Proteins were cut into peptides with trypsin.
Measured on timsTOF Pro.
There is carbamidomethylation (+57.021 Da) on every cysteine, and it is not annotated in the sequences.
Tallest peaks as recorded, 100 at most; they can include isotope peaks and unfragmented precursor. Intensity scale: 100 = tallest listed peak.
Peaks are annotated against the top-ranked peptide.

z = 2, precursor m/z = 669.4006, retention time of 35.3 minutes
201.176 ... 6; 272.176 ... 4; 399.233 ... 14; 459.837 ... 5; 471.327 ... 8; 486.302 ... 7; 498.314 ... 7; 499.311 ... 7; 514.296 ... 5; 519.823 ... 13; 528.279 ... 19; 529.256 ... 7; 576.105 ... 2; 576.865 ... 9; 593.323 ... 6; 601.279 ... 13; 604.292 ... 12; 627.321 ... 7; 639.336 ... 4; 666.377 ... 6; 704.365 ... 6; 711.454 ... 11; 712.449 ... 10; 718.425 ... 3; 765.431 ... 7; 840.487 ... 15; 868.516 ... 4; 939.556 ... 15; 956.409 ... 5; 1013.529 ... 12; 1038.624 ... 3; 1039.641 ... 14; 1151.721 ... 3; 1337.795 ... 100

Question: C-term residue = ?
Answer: Arginine, i.e. R.

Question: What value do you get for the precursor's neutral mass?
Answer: 1336.787 Da, found by subtracting 1.00728 from the m/z and multiplying the difference by 2.

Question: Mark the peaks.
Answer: y4 486.302 | y6 711.454 | y7 840.487 | y8 939.556 | y9 1038.624 | y9++ 519.823 | y10 1151.721 | b3 399.233 | b4 498.314 | a2 272.176 | prec 1337.795

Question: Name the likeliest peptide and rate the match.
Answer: WLVVEPKPTLR 99%

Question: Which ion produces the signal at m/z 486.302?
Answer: Peak at m/z 486.302, assigned y4: the last 4 residues (PTLR), charge 1+.

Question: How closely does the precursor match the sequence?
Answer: The m/z calculates to 669.4006, so the error is 0.0 ppm.

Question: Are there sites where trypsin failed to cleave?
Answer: There are none.

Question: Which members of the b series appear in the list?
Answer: b3 and b4.